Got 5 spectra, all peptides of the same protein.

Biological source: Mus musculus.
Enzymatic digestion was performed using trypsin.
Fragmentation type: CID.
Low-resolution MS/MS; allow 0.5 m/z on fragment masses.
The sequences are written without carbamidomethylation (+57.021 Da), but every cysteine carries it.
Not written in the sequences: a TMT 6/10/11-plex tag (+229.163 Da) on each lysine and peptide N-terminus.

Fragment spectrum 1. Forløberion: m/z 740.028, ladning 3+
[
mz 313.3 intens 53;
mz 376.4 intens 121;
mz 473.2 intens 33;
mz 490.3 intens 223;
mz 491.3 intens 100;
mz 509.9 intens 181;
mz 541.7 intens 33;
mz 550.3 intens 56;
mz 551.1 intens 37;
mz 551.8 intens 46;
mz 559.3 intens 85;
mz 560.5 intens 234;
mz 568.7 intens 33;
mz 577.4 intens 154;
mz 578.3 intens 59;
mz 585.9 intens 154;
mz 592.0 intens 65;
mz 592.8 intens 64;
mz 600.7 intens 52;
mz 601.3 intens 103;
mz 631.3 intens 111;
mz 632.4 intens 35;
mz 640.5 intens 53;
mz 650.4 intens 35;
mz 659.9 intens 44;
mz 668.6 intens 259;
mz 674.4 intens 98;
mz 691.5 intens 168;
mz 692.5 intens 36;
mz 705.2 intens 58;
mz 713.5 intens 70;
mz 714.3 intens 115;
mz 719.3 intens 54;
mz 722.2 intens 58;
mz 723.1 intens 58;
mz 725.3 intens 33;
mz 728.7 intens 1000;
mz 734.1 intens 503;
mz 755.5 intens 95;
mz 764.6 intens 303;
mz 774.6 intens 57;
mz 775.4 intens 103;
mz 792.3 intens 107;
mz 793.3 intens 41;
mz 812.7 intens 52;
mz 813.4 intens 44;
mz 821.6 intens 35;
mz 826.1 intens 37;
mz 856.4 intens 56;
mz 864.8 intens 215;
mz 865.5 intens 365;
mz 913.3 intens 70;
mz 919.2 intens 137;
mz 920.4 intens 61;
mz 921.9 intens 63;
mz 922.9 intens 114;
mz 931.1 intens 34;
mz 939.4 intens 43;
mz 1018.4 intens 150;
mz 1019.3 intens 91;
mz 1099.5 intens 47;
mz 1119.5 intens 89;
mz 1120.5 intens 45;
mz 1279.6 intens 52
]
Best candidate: GTEDTGEVTCFTNSNK [very high]
Peak annotations:
376.4 y1
490.3 y2
577.4 y3
691.5 y4
792.3 y5
939.4 y6
1099.5 y7
550.3 y7^2+
650.4 y9^2+
919.2 b7
1018.4 b8
509.9 b8^2+
1119.5 b9
560.5 b9^2+
1279.6 b10
640.5 b10^2+
714.3 b11^2+
764.6 b12^2+
864.8 b14^2+
921.9 b15^2+
473.2 y2-17
559.3 y3-18
674.4 y4-17
775.4 y5-17
631.3 b10-18^2+
755.5 b12-18^2+
734.1 prec-18^3+
491.3 y2 iso1
578.3 y3 iso1
692.5 y4 iso1
793.3 y5 iso1
920.4 b7 iso1
1019.3 b8 iso1
1120.5 b9 iso1

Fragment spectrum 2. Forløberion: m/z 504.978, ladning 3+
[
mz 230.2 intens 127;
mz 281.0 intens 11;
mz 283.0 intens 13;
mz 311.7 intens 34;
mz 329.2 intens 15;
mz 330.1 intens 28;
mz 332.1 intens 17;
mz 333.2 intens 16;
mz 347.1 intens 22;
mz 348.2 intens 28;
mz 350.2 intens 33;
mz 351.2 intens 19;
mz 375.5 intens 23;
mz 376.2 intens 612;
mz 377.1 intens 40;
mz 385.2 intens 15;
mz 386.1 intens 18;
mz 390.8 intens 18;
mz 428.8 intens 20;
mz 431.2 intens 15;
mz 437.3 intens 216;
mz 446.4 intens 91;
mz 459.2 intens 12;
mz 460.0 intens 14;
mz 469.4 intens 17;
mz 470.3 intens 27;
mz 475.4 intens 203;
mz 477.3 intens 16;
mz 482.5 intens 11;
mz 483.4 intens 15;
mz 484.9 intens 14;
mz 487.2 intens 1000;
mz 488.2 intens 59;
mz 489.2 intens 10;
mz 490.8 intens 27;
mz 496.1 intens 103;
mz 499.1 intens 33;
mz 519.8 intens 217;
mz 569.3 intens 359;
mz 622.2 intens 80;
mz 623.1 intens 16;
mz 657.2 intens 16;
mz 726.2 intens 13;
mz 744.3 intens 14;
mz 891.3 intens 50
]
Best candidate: NTVLSFFVK [very high]
Peak annotations:
376.2 y1
475.4 y2
622.2 y3
311.7 y3^2+
891.3 b6
446.4 b6^2+
519.8 b7^2+
569.3 b8^2+
437.3 b6-18^2+
499.1 prec-18^3+
377.1 y1 iso1
623.1 y3 iso1

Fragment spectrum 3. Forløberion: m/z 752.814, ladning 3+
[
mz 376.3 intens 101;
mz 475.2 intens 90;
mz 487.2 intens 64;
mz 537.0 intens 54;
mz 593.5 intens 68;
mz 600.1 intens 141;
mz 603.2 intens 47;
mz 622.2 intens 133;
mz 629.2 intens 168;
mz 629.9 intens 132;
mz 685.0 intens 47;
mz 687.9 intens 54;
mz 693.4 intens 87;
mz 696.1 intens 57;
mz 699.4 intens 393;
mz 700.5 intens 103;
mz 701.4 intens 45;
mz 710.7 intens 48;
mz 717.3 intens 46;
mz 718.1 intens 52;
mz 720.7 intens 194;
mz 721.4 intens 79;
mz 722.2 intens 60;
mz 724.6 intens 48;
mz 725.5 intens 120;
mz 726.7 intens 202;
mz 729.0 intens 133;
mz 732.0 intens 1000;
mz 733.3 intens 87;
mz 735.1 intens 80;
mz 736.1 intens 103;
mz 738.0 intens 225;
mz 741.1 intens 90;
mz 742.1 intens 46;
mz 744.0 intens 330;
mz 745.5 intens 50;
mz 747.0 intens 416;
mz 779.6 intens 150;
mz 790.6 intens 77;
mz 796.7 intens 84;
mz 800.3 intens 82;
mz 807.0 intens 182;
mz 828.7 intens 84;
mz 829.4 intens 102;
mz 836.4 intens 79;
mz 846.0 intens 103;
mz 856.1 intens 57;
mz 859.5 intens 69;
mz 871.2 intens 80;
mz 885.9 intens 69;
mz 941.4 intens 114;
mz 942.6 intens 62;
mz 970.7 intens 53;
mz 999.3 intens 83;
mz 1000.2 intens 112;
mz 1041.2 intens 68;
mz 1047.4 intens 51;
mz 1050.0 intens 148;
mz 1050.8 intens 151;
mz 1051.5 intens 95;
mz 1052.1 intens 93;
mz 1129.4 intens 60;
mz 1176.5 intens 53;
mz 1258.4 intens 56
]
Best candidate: SGLIVTAQPLNTVKK [very high]
Peak annotations:
376.3 y1
733.3 y2
629.2 y7^2+
693.4 y8^2+
729.0 y9^2+
779.6 y10^2+
829.4 y11^2+
970.7 y14^2+
487.2 b3
600.1 b4
699.4 b5
800.3 b6
941.4 b14^2+
747.0 prec-18^3+
700.5 b5 iso1

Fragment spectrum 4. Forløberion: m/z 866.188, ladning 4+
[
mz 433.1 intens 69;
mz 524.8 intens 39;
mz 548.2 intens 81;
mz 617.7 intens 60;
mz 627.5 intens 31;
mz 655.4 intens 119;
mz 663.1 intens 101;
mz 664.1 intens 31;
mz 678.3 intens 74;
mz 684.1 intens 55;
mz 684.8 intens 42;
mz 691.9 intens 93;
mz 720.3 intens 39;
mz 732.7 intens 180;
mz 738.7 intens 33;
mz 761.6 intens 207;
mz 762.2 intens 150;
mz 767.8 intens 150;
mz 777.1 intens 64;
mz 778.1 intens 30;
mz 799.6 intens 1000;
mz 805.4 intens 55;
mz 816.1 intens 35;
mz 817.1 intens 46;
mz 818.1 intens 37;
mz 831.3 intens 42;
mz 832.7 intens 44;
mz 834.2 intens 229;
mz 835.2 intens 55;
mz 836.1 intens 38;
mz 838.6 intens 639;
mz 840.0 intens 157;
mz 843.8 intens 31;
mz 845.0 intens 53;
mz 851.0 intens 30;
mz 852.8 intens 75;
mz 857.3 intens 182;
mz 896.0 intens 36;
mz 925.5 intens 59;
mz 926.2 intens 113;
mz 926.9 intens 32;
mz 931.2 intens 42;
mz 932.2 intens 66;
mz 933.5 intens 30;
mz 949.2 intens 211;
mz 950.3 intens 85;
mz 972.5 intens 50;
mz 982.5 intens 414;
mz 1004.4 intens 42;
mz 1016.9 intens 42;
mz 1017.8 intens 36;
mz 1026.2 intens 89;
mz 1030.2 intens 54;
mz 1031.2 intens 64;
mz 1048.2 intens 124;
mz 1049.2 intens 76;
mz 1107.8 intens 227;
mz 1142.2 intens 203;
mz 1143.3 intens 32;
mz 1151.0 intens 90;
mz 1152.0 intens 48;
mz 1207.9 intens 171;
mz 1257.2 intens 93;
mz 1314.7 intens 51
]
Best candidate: AFAFDKDEGPNAEISYSIVDGNDDGK [very high]
Peak annotations:
433.1 y2
548.2 y3
663.1 y4
777.1 y5
834.2 y6
949.2 y7
1048.2 y8
691.9 b8^2+
720.3 b9^2+
926.2 b13^2+
982.5 b14^2+
1026.2 b15^2+
1107.8 b16^2+
1151.0 b17^2+
1207.9 b18^2+
1257.2 b19^2+
1314.7 b20^2+
931.2 y7-18
932.2 y7-17
664.1 y4 iso1
778.1 y5 iso1
835.2 y6 iso1
950.3 y7 iso1
1049.2 y8 iso1

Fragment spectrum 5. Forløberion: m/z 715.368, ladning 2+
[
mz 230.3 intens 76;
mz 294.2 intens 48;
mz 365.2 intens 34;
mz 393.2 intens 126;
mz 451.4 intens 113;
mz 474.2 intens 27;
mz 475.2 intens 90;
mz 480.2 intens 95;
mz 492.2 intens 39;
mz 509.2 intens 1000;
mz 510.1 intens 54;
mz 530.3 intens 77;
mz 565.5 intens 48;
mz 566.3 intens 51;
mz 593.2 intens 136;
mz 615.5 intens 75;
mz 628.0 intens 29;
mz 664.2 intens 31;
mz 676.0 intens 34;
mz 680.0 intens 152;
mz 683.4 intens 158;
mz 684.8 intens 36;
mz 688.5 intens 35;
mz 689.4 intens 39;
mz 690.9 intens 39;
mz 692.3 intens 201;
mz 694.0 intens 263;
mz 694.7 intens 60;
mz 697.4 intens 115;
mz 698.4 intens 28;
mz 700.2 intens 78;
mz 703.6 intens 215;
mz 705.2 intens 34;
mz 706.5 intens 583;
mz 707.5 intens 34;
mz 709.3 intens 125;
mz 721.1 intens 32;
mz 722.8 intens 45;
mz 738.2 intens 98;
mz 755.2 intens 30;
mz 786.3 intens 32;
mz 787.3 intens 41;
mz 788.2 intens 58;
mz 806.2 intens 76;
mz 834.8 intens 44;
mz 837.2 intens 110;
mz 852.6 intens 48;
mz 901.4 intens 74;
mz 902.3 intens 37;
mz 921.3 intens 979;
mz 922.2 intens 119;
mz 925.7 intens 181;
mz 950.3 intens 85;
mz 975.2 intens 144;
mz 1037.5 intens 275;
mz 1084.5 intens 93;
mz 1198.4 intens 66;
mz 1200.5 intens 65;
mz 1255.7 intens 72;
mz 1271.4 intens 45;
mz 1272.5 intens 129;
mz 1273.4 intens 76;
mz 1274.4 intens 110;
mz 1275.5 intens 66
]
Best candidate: YSLVNDYNGR [very high]
Peak annotations:
509.2 y4
738.2 y6
837.2 y7
950.3 y8
1037.5 y9
393.2 b1
480.2 b2
593.2 b3
692.3 b4
806.2 b5
921.3 b6
1084.5 b7
1198.4 b8
1255.7 b9
492.2 y4-17
721.1 y6-17
788.2 b5-18
365.2 a1
664.2 a4
706.5 prec-18^2+
510.1 y4 iso1
922.2 b6 iso1

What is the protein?
Protocadherin Fat 3 (Fat3, Q8BNA6).